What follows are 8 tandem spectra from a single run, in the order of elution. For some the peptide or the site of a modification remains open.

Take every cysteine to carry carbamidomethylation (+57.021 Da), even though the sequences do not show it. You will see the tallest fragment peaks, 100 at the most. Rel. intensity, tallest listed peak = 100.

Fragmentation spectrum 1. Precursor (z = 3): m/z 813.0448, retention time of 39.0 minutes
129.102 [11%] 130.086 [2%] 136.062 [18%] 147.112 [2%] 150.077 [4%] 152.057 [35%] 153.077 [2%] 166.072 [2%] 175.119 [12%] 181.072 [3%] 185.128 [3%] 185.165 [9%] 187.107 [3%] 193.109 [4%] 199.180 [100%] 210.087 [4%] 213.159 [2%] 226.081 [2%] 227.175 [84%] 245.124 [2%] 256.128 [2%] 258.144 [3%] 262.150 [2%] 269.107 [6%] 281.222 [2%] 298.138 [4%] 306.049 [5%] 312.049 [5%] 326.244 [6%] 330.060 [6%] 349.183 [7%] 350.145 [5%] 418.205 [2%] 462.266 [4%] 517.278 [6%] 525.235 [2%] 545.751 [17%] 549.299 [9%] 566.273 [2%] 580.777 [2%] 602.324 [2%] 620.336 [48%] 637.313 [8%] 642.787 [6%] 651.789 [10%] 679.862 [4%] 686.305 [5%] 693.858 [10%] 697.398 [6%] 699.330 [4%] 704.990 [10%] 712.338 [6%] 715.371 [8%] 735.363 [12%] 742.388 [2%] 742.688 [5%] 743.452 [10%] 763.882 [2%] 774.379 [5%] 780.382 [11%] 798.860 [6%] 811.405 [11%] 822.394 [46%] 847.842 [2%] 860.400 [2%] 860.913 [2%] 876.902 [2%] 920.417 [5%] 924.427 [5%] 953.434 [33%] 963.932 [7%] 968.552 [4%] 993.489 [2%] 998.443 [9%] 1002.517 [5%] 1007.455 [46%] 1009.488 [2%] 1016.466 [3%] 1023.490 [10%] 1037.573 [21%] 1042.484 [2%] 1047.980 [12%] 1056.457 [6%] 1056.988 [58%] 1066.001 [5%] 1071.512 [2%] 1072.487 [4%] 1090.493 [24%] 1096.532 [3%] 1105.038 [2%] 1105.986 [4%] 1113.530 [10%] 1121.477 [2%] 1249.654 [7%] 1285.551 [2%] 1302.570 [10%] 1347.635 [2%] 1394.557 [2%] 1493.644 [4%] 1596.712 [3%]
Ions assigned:
- y1+ +R, 175.119
- y2+ +S, 262.150
- y3+ +S, 349.183
- y4+ +I, 462.266
- y5+ +S, 549.299
- y6+ +A, 620.336
- y7+ +D, 735.363
- y8+ +S, 822.394
- y9+ +M, 953.434
- y10+ +H, 1090.493
- y10++, 545.751
- y12+ +PD, 1302.570
- y12++, 651.789
- y15++ +PQS[+79.9663], 847.842
- y20++, 1105.986
- b2+ +IL, 227.175
- b3+ +V, 326.244
- b9+, 968.552
- b12+ +S[+79.9663]PD, 1347.635
- y2-NH3+, 245.124
- y6-H2O+, 602.324
- y10-H2O+, 1072.487
- y12-NH3+, 1285.551
- y12-H2O++, 642.787
- y13-H3PO4++, 686.305
- y15-H3PO4+, 1596.712
- y15-H3PO4++, 798.860
- y16-H3PO4++, 876.902
- y17-H3PO4++, 920.417
- y18-H3PO4++, 963.932
- y19-H3PO4++, 1007.455
- y20-H3PO4++, 1056.988
- y21-H3PO4++, 1113.530
- b10-H3PO4+, 1037.573
- b12-H3PO4+, 1249.654
- b13-H3PO4++, 693.858
- b16-H3PO4++, 860.400
- a2+, 199.180
- prec-H3PO4+++, 780.382
- internal LV-CO, 185.165
- internal VS, 187.107
- internal LV, 213.159
- internal HM, 269.107
- internal PDH, 350.145
- internal SSSR, 418.205
ID: ILVSSSRPQS[+79.9663]PDHMSDASISSR (prob. 99%)
PTMs: phosphorylation on S10
Share of listed intensity explained: 70%
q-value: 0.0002
Protein match: Capping protein inhibiting regulator of actin like (Cracdl, E9Q3M9)
Taxon: Mus musculus

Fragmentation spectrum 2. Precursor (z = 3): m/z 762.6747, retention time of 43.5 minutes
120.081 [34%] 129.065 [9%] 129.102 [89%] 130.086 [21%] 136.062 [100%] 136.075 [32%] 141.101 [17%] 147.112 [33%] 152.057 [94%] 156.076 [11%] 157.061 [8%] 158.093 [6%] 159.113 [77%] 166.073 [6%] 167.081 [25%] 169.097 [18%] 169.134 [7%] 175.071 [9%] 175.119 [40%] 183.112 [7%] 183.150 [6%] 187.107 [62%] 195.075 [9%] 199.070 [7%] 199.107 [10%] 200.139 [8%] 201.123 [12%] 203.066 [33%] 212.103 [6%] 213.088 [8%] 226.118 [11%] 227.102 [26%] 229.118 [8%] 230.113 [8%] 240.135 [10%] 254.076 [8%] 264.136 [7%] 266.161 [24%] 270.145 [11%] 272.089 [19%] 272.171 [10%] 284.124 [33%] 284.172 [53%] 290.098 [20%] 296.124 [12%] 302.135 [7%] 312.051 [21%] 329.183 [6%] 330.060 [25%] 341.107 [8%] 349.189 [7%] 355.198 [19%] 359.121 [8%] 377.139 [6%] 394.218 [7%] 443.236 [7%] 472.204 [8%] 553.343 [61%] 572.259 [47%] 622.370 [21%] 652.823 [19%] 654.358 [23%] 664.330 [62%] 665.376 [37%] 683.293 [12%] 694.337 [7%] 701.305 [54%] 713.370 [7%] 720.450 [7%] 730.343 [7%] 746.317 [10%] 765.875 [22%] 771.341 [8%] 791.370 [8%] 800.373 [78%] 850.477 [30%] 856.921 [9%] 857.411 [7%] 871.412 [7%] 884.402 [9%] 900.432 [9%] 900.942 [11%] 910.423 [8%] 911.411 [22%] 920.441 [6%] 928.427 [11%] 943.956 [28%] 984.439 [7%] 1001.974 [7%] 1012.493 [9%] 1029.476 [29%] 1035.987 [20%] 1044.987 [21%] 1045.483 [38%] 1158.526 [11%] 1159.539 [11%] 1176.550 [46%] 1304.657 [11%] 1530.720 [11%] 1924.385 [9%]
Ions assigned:
- y1+ +K, 147.112
- y2+ +H, 284.172
- y4+ +CQ, 572.259
- y5+ +E, 701.305
- y6+ +V, 800.373
- y7+ +Q, 928.427
- y8+ +T, 1029.476
- y9+ +F, 1176.550
- y10+ +K, 1304.657
- y10++, 652.823
- y12+ +PE, 1530.720
- y12++, 765.875
- b2+ +VS, 187.107
- b3+ +D, 302.135
- y1-H2O+, 129.102
- y1-NH3+, 130.086
- y2-H2O+, 266.161
- y3-H2O+, 394.218
- y5-H2O+, 683.293
- y7-H2O+, 910.423
- y7-NH3+, 911.411
- y9-H2O+, 1158.526
- y14-H3PO4++, 856.921
- y15-H3PO4++, 900.432
- y16-H3PO4++, 943.956
- y16-NH3++, 984.439
- y18-H3PO4++, 1044.987
- b2-H2O+, 169.097
- b3-H2O+, 284.124
- b9-H3PO4+, 884.402
- b10-H3PO4+, 1012.493
- a2+, 159.113
- internal SDS-H2O, 272.089
- internal SDS, 290.098
- internal TQV, 329.183
- internal PEK, 355.198
- imm. F, 120.081
- y18-H3PO4++ isotope, 1045.483
- y9-H2O+ isotope, 1159.539
ID: VSDSSLS[+79.9663]PEKFTQVECQHK (prob. 95%)
PTMs: phosphorylation on S7
Share of listed intensity explained: 51%
Protein match: Telomere-associated protein RIF1 (Rif1, Q6PR54)
Taxon: Mus musculus

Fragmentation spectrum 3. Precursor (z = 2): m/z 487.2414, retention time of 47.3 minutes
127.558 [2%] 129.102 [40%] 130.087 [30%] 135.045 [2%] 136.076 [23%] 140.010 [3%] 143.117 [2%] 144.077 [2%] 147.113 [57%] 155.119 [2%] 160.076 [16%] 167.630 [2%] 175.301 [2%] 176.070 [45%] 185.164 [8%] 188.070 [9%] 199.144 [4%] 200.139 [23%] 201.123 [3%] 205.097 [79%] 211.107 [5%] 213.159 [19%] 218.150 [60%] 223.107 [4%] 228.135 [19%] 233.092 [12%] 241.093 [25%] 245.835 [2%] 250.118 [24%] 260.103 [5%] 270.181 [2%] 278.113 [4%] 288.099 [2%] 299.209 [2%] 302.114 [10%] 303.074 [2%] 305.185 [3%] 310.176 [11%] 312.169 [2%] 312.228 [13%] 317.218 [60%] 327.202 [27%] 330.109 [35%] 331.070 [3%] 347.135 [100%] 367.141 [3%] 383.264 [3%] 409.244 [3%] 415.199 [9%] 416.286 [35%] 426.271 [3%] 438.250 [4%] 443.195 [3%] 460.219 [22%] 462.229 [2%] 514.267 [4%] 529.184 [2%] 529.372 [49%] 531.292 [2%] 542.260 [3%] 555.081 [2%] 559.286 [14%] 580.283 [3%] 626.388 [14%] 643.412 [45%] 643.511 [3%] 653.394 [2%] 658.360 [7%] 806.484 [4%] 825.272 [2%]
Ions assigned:
- y1+ +K, 147.113
- y2+ +A, 218.150
- y3+ +V, 317.218
- y4+ +V, 416.286
- y5+ +L, 529.372
- y6+ +N, 643.412
- y7+ +Y, 806.484
- b2+ +S[+79.9663]Y, 331.070
- y1-H2O+, 129.102
- y1-NH3+, 130.087
- y2-H2O+, 200.139
- y2-NH3+, 201.123
- y3-H2O+, 299.209
- y6-NH3+, 626.388
- b2-H3PO4+, 233.092
- b3-H3PO4+, 347.135
- b4-H3PO4+, 460.219
- b5-H3PO4+, 559.286
- b6-H3PO4+, 658.360
- a1+, 140.010
- a2+, 303.074
- prec-H3PO4++, 438.250
- internal LV-CO, 185.164
- internal VV, 199.144
- internal LV, 213.159
- internal NL, 228.135
- internal YN-CO, 250.118
- internal VVA, 270.181
- internal YN, 278.113
- internal LVV, 312.228
- internal NLV, 327.202
- internal LVVA, 383.264
- internal NLVV, 426.271
- imm. Y, 136.076
ID: S[+79.9663]YNLVVAK (prob. 99%)
PTMs: phosphorylation on S1
Share of listed intensity explained: 71%
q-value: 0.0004
Protein match: Band 4.1-like protein 2 (Epb41l2, O70318)
Taxon: Mus musculus

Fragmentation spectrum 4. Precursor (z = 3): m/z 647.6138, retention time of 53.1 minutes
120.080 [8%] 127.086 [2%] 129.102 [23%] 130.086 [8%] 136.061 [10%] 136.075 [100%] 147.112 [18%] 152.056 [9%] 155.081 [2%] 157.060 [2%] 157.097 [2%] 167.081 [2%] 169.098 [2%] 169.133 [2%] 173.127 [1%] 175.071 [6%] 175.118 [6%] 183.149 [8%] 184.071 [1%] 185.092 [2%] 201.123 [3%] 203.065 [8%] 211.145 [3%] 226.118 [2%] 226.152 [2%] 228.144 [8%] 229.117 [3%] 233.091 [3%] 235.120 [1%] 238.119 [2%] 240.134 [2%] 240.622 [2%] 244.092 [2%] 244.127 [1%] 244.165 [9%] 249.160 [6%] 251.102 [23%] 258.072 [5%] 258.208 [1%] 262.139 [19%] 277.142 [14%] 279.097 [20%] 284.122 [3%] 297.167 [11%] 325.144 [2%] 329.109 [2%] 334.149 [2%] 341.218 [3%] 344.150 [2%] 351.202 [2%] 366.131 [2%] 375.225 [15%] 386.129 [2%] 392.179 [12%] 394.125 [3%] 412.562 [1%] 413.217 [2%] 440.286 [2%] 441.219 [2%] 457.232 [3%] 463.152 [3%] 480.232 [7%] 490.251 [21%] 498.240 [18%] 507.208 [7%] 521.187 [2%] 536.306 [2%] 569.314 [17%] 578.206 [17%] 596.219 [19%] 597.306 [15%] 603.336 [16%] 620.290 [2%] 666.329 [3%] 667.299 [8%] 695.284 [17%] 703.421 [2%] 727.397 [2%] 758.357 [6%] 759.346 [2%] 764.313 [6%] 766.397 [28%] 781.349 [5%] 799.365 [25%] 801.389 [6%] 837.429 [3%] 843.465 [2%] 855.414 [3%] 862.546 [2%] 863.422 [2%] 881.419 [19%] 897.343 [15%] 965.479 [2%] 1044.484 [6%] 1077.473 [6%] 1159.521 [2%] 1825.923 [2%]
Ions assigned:
- y1+ +K, 147.112
- y2+ +D, 262.139
- y3+ +L, 375.225
- y4+ +D, 490.251
- y5+ +L, 603.336
- y6+ +Y, 766.397
- y7+ +D, 881.419
- y7++, 441.219
- y8+ +Y, 1044.484
- y9+ +D, 1159.521
- b2+ +RA, 228.144
- b6+, 596.219
- b7+ +V, 695.284
- b9+ +SD, 897.343
- y1-H2O+, 129.102
- y1-NH3+, 130.086
- y2-H2O+, 244.127
- y7-H2O+, 863.422
- b3-H3PO4+, 297.167
- b5-H2O+, 521.187
- b6-H3PO4+, 498.240
- b6-H2O+, 578.206
- b7-H3PO4+, 597.306
- b8-H2O+, 764.313
- b9-H3PO4+, 799.365
- b11-H3PO4+, 1077.473
- internal GV, 157.097
- internal SD-CO, 175.071
- internal LD-CO, 201.123
- internal SD, 203.065
- internal LD, 229.117
- internal DY-CO, 251.102
- internal DY, 279.097
- internal SDY, 366.131
- internal DYL, 392.179
- internal DYD, 394.125
- internal LDLD, 457.232
- internal DYLD, 507.208
- imm. Y, 136.075
ID: RAS[+79.9663]GSGVSDYDYLDLDK (prob. 95%)
PTMs: phosphorylation on S3
Share of listed intensity explained: 71%
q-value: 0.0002
Protein match: E3 ubiquitin-protein ligase TRIM9 (Trim9, Q8C7M3)
Taxon: Mus musculus

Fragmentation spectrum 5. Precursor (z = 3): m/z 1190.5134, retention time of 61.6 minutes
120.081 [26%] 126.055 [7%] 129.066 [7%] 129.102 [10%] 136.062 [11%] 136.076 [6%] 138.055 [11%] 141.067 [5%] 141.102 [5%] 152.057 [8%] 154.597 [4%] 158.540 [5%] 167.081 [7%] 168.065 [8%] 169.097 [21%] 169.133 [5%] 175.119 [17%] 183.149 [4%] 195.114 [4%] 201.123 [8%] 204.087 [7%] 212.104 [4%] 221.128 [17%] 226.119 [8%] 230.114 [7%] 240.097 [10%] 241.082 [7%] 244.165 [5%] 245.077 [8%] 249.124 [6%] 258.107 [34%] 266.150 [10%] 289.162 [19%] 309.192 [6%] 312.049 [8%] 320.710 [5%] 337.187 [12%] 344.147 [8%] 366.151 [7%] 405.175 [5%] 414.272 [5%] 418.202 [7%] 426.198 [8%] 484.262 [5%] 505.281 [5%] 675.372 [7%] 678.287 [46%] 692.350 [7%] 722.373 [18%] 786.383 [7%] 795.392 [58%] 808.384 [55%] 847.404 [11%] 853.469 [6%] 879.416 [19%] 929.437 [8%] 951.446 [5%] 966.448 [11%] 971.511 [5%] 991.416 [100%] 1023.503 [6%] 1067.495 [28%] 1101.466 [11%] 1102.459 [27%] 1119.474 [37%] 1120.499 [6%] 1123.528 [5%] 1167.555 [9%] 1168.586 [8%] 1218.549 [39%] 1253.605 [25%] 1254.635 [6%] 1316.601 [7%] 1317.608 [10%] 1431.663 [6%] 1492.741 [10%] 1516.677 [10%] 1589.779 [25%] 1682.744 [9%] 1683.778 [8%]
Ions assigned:
- y1+ +R, 175.119
- y2+ +N, 289.162
- y3+ +E, 418.202
- y5+ +ME, 678.287
- y8+ +PTD, 991.416
- y9+ +Q, 1119.474
- y10+ +V, 1218.549
- y11+ +V, 1317.608
- y12+ +N, 1431.663
- y15+ +GGH, 1682.744
- y18++ +HLI, 1023.503
- y9-H2O+, 1101.466
- y9-NH3+, 1102.459
- b3-H2O+, 258.107
- b4-H2O+, 405.175
- internal GGHN, 366.151
- imm. F, 120.081
ID: SSTFS[+79.9663]SFDNDIENHLIGGHNVVQPTDMEENR (prob. 25%) / SSTFSS[+79.9663]FDNDIENHLIGGHNVVQPTDMEENR (prob. 25%) / S[+79.9663]STFSSFDNDIENHLIGGHNVVQPTDMEENR (prob. 20%) / SS[+79.9663]TFSSFDNDIENHLIGGHNVVQPTDMEENR (prob. 10%) / anything else (prob. 20%)
The doubt is over which residue is modified.
Protein match: TBC1 domain family member 1 (Tbc1d1, Q60949)
Taxon: Mus musculus

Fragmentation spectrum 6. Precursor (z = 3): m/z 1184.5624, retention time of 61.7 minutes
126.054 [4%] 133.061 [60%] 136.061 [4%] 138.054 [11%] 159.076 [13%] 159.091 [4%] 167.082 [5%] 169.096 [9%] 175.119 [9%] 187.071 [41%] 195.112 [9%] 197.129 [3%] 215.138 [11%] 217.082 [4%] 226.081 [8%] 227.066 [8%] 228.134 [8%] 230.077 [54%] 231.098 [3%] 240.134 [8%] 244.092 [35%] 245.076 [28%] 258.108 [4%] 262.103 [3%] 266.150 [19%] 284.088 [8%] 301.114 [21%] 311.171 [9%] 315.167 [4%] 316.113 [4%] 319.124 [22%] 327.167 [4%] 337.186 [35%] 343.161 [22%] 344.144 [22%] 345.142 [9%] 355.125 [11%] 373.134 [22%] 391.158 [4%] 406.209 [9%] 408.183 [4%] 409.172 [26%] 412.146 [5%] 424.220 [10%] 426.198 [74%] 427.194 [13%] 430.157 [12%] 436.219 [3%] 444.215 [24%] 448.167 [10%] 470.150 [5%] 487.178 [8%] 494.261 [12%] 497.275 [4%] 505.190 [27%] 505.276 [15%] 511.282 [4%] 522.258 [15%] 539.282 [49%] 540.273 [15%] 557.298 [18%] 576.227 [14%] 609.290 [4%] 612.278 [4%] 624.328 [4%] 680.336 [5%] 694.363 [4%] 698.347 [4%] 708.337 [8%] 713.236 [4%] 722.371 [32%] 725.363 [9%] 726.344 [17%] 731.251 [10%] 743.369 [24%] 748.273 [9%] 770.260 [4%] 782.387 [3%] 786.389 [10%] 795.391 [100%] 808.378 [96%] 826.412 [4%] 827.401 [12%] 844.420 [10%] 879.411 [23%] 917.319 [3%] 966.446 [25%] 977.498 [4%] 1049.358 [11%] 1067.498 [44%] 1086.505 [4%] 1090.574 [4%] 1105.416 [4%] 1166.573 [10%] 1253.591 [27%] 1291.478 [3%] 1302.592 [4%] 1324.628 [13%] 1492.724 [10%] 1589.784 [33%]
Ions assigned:
- y1+ +R, 175.119
- y4+ +SSS, 436.219
- y8+, 808.378
- y9+ +A, 879.411
- y10+ +S, 966.446
- y11+ +T, 1067.498
- y12+ +V, 1166.573
- y13+ +S, 1253.591
- y14+ +A, 1324.628
- y15++ +A, 698.347
- y16+ +P, 1492.724
- y17+ +P, 1589.784
- y17++, 795.391
- b2+ +DE, 245.076
- b3+ +V, 344.144
- y17-H2O++, 786.389
- b2-H2O+, 227.066
- b6-H3PO4+, 609.290
- b7-H3PO4+, 722.371
- b10-H3PO4+, 977.498
- b11-H3PO4+, 1090.574
- a2+, 217.082
- internal PAA, 240.134
- internal SSS-H2O, 244.092
- internal SSS, 262.103
- internal APP, 266.150
- internal SSGS, 319.124
- internal PAAS, 327.167
- internal APPA, 337.186
- internal SAPS, 343.161
- internal PPAAS, 424.220
ID: DEVVS[+79.9663]PLPSALQGSSGSLSAPPAASVTSAPSTSSSSR (prob. 85%) / DEVVSPLPS[+79.9663]ALQGSSGSLSAPPAASVTSAPSTSSSSR (prob. 5%)
The doubt is over which residue is modified.
PTMs: phosphorylation on S5
Share of listed intensity explained: 44%
Protein match: 7SK snRNA methylphosphate capping enzyme (Mepce, Q8K3A9)
Taxon: Mus musculus

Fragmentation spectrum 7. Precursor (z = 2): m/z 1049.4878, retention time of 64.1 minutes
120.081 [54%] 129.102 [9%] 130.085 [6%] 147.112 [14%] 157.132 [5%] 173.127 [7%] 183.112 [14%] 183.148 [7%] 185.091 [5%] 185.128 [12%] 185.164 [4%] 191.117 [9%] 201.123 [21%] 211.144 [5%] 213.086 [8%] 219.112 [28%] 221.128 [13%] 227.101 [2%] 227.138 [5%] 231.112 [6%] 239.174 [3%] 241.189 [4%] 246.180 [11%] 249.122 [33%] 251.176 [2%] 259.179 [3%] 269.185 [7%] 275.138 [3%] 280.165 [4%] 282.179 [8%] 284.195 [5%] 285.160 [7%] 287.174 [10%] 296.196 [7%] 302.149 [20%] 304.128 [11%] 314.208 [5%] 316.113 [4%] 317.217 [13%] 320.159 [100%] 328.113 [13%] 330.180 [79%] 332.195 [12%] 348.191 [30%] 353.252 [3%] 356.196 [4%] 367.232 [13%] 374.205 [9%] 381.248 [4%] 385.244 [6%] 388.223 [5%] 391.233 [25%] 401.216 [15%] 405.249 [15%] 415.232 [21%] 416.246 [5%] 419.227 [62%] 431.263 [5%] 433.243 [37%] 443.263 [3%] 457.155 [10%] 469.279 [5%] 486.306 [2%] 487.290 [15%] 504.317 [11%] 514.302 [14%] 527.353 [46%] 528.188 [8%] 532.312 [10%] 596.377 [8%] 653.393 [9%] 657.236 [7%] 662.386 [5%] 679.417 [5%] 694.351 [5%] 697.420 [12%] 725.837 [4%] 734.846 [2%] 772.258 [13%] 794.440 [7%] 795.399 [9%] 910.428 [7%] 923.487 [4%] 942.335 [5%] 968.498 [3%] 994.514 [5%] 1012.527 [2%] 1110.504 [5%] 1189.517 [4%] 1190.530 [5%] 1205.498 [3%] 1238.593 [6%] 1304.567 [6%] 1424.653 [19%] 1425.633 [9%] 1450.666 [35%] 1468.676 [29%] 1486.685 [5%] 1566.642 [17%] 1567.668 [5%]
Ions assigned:
- y1+ +K, 147.112
- y2+ +V, 246.180
- y3+ +A, 317.217
- y5+ +PL, 527.353
- y6+ +S[+79.9663], 694.351
- y7+ +T, 795.399
- y8+ +D, 910.428
- y10+ +AE, 1110.504
- y14+, 1566.642
- b2+ +VT, 201.123
- b3+ +F, 348.191
- b4+ +A, 419.227
- b5+ +L, 532.312
- y1-H2O+, 129.102
- y1-NH3+, 130.085
- y6-H3PO4+, 596.377
- y7-H3PO4+, 697.420
- y10-H3PO4+, 1012.527
- y14-H3PO4+, 1468.676
- y14-H3PO4++, 734.846
- b2-H2O+, 183.112
- b3-H2O+, 330.180
- b4-H2O+, 401.216
- b5-H2O+, 514.302
- a2+, 173.127
- a4+, 391.233
- a5+, 504.317
- internal ALP, 282.179
- internal LAV, 284.195
- internal TFA-H2O, 302.149
- internal DEA, 316.113
- internal TFA, 320.159
- internal PDD, 328.113
- internal FAL, 332.195
- internal PLAV, 381.248
- internal TFAL, 433.243
- internal PDDE, 457.155
- internal PDDEA, 528.188
- internal PDDEAE, 657.236
- imm. F, 120.081
ID: VTFALPDDEAEDTS[+79.9663]PLAVK (prob. 99%)
PTMs: phosphorylation on S14
Share of listed intensity explained: 62%
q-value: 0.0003
Protein match: U3 small nucleolar ribonucleoprotein protein MPP10 (Mphosph10, Q810V0)
Taxon: Mus musculus

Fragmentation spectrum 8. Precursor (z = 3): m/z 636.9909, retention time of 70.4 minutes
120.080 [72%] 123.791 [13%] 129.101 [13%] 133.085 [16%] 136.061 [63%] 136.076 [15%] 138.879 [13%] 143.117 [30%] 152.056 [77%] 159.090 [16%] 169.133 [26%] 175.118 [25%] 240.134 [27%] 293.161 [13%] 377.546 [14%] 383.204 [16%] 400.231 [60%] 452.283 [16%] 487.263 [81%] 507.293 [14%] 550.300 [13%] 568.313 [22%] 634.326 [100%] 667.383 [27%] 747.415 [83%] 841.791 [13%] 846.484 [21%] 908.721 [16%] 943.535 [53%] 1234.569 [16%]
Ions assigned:
- y1+ +R, 175.118
- y4+ +PAG, 400.231
- y5+ +S, 487.263
- y6+ +F, 634.326
- y7+ +L, 747.415
- y8+ +V, 846.484
- y9+ +P, 943.535
- y4-NH3+, 383.204
- b3-H2O+, 240.134
- b7-H2O+, 568.313
- b8-H2O+, 667.383
- a2+, 143.117
- imm. F, 120.080
ID: GLSLGSAVNS[+79.9663]PVLFSPAGR (prob. 40%) / GLS[+79.9663]LGSAVNSPVLFSPAGR (prob. 25%) / GLSLGS[+79.9663]AVNSPVLFSPAGR (prob. 20%)
The doubt is over which residue is modified.
Protein match: Nuclear pore complex protein Nup133 (Nup133, Q8R0G9)
Taxon: Mus musculus

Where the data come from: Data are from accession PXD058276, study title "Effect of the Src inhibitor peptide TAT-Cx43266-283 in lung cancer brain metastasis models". Sample origin: Mus musculus. The study tests whether the Src inhibitor peptide TAT-Cx43266-283 acts against lung cancer brain metastasis, using cancer stem cells from the murine LLC lung cancer line in vitro and as intracranial implants in immunocompetent mice. Phosphoproteomics of cells or brain tumour tissue was used to find signalling pathways changed by the peptide. Recorded for this sample: extract: phosphopeptides (titanium dioxide enrichment). The proteins had been digested by trypsin. Which instrument? Q Exactive.